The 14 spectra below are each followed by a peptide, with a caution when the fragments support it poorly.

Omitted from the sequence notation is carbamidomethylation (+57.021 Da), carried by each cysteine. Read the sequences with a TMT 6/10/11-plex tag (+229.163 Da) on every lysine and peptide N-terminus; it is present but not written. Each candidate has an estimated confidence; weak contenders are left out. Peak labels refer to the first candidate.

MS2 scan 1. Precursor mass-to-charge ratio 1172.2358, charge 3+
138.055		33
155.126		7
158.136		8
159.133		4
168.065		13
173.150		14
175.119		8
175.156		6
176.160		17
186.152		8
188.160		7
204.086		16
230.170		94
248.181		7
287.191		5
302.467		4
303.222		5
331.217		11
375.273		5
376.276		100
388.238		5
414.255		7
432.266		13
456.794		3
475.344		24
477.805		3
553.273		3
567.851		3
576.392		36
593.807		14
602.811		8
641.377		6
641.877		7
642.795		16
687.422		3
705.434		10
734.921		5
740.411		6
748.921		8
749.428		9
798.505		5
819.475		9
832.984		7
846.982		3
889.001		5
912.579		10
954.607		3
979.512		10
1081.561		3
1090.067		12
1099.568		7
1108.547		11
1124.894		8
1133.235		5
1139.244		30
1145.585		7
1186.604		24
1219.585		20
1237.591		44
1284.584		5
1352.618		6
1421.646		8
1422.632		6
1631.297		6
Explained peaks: no ion series assigned
Match: no confident match

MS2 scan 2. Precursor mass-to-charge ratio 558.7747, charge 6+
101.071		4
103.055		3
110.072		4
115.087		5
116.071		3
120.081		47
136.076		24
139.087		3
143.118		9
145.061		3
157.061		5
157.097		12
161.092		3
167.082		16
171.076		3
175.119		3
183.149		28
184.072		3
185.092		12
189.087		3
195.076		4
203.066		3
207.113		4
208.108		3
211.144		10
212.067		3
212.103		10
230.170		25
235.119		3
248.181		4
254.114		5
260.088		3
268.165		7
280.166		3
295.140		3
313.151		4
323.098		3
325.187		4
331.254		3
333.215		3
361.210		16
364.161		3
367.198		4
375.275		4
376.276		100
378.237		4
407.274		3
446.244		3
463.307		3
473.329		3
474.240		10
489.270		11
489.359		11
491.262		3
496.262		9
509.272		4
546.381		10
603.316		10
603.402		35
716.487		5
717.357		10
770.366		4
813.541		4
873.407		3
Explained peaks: no ion series assigned
Match: unidentified

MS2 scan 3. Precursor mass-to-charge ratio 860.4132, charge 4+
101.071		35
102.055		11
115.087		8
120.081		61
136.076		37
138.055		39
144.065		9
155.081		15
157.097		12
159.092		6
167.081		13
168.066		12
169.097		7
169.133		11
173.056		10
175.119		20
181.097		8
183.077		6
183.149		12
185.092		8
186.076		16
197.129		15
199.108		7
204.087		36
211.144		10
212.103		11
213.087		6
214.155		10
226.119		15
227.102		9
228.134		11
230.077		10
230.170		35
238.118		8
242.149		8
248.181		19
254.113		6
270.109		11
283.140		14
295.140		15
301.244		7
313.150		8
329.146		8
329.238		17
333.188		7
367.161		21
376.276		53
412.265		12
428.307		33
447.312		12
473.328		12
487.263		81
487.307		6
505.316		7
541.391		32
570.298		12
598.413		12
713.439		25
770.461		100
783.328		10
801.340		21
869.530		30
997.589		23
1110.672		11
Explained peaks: no ion series assigned
Match: no peptide assigned

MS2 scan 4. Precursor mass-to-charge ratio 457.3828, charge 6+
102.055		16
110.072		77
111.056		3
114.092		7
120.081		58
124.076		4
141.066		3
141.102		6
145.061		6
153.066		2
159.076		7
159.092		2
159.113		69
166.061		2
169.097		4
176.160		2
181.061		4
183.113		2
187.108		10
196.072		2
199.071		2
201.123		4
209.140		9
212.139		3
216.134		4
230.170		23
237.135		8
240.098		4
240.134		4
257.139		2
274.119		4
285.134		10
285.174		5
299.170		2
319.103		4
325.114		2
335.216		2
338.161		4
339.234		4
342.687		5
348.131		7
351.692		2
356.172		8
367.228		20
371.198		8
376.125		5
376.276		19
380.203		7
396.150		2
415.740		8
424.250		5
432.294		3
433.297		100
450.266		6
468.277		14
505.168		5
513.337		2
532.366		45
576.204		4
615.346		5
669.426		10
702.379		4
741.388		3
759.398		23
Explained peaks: no ion series assigned
Match: unidentified

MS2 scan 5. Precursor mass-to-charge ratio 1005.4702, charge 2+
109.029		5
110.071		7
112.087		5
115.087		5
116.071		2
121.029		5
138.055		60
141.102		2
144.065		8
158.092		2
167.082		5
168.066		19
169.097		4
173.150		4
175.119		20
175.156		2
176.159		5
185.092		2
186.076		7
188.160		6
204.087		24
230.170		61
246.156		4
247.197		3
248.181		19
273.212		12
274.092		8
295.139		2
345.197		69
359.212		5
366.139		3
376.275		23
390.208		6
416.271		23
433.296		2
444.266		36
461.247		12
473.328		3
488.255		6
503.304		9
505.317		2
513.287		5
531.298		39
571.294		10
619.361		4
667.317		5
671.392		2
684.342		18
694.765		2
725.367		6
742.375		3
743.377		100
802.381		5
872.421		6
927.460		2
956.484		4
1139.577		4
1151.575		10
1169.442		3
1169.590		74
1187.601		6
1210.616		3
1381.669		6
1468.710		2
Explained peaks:
- Imm-R-NH3, 112.087
- y1-NH3, 158.092
- internal SP-H2O, 167.082
- y1, 175.119
- internal SP, 185.092
- intact tag, 230.170
- y2, 246.156
- b1, 345.197
- y4, 390.208
- a2, 416.271
- b2, 444.266
- y5, 461.247
- a3, 503.304
- b3-H2O, 513.287
- b3, 531.298
- y8-H3PO4, 684.342
- b5-H2O, 725.367
- b5, 743.377
- y10-H3PO4, 872.421
- b7, 927.460
- precursor-H3PO4 2+, 956.484
- y13-H3PO4, 1169.590
- b10-H2O, 1210.616
- y15-H3PO4, 1381.669
- y16-H3PO4, 1468.710
Match: DVSPDPSLSTPGS(ph)AGSAR
Chance of being right: 75%
Other possibilities: DVSPDPSLST(ph)PGSAGSAR (prob. 10%); DVSPDPSLS(ph)TPGSAGSAR (prob. 10%)
The fragments leave the site open.

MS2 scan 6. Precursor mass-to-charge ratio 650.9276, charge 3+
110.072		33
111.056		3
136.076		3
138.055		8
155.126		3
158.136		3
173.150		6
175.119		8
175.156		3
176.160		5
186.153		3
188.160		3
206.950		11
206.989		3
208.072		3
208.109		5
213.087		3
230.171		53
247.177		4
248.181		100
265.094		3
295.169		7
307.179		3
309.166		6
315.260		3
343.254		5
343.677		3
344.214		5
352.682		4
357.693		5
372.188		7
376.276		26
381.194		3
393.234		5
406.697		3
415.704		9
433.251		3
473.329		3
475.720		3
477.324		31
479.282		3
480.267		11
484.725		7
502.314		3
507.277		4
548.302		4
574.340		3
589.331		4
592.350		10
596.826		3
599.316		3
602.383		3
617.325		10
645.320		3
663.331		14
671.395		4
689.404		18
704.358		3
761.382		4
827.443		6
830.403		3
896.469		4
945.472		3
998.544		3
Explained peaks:
- Imm-H, 110.072
- Imm-Y, 136.076
- intact tag, 230.171
- b3 2+, 309.166
- b4-H2O 2+, 343.677
- b4 2+, 352.682
- b5-H2O 2+, 372.188
- y1, 376.276
- b5 2+, 381.194
- b1, 393.234
- b6-H3PO4 2+, 415.704
- y2, 477.324
- b2, 480.267
- y3-H2O, 574.340
- a3, 589.331
- y3, 592.350
- b3-H2O, 599.316
- b3, 617.325
- y4-H2O, 671.395
- y4, 689.404
- b4, 704.358
- b5, 761.382
- b6-H3PO4, 830.403
Match: YSHSGS(ph)S(ph)S(ph)PDTK
Chance of being right: 95%

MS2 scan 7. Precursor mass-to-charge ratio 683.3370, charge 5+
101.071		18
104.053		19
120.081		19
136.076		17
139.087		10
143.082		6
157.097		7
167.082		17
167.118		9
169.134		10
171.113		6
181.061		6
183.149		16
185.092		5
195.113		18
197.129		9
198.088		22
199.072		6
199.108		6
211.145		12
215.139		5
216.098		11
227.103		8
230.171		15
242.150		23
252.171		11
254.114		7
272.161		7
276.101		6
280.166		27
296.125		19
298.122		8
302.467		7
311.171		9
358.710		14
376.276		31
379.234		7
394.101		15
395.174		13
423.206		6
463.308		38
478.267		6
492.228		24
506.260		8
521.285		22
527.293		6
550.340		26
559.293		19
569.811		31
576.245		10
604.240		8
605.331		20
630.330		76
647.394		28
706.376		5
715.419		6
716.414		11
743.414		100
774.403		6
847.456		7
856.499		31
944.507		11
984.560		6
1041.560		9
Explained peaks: no ion series assigned
Match: no reliable match

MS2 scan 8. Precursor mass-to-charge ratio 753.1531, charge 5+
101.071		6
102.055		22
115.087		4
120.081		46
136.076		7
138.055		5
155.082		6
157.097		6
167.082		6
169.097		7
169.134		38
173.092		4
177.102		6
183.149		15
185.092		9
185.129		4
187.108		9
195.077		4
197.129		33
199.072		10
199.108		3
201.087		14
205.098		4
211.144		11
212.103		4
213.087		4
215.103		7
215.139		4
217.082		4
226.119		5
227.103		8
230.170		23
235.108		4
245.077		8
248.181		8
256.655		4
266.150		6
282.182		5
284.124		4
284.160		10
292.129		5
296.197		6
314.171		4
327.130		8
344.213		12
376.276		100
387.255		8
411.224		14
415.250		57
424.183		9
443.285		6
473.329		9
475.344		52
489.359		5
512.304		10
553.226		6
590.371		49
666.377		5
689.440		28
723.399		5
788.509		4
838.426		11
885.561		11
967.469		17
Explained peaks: no ion series assigned
Match: unassigned

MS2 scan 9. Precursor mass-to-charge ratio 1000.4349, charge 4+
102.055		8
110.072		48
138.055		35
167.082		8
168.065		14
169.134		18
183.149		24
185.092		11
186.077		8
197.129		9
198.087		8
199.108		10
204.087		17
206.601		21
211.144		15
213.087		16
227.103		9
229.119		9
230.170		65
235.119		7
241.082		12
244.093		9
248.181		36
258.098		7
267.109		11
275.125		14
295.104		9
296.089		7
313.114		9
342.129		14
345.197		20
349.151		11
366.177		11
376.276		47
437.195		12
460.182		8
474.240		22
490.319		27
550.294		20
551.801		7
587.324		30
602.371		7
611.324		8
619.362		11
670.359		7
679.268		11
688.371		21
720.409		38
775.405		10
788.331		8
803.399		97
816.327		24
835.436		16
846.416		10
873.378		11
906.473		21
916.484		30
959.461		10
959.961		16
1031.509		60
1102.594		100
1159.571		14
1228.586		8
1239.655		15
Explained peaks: no ion series assigned
Match: not identified

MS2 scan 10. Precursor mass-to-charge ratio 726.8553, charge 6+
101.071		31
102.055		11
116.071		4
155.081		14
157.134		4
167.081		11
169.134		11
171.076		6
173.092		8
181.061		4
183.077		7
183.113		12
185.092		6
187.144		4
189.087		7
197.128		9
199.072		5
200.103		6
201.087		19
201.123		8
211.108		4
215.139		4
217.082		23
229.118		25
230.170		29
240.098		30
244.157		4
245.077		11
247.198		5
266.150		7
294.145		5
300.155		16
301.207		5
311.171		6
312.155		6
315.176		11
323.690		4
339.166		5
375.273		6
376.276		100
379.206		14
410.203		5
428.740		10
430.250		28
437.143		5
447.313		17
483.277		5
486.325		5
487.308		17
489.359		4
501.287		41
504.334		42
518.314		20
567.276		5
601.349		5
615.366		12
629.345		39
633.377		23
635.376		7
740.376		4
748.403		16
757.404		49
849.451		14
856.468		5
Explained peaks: no ion series assigned
Match: no confident match

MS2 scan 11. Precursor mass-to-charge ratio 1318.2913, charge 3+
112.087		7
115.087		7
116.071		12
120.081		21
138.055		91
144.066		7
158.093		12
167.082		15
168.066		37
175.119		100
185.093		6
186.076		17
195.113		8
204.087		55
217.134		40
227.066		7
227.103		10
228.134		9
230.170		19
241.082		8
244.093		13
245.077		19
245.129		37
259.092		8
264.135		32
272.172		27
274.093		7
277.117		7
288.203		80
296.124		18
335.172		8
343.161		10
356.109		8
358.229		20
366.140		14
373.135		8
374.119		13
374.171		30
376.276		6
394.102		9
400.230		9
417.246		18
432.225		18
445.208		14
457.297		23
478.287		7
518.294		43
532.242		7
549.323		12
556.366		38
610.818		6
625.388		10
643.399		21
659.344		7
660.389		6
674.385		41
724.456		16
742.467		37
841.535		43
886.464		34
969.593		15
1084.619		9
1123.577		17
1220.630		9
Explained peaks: no ion series assigned
Match: no confident match

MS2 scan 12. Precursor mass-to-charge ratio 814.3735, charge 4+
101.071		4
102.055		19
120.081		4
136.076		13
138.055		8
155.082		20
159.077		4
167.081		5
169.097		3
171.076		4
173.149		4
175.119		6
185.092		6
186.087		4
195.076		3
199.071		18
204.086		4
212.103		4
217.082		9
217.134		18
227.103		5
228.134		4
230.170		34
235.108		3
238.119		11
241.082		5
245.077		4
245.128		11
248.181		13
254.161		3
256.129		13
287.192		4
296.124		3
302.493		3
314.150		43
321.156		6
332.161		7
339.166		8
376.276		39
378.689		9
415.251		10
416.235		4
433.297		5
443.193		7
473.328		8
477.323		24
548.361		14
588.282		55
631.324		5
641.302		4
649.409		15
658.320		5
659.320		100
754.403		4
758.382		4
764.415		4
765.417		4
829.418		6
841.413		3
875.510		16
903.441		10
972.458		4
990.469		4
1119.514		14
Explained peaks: no ion series assigned
Match: unidentified

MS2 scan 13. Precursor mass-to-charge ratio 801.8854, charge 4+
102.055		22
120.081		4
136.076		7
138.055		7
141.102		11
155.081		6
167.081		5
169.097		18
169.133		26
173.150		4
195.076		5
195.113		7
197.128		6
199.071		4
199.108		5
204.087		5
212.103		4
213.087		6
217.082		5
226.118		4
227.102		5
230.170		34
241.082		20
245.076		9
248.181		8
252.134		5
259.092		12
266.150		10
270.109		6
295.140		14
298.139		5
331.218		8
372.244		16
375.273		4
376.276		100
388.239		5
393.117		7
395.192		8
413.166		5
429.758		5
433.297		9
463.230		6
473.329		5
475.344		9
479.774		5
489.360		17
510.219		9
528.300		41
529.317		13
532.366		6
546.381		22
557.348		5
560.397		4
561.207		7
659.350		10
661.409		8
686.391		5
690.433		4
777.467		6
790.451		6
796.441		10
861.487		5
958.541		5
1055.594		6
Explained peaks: no ion series assigned
Match: unidentified

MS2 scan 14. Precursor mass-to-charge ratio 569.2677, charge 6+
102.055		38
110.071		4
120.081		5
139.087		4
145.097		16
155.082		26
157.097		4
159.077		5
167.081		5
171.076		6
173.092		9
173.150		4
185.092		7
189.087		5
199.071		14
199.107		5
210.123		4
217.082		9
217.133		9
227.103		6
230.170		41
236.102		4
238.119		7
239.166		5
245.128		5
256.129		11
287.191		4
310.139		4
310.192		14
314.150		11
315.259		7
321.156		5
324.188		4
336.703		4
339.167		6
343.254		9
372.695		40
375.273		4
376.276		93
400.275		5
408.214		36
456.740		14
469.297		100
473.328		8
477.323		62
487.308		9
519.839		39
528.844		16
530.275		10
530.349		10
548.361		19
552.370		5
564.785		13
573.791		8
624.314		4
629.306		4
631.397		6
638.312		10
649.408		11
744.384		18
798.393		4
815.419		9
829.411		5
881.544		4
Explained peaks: no ion series assigned
Match: none found

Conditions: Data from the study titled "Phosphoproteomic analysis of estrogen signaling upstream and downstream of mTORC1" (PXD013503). Sample from Homo sapiens. Cells digested with trypsin, TMT-labelled, phosphopeptide-enriched and fractionated; LC-MS/MS on a Q Exactive. Instrument of acquisition: Q Exactive.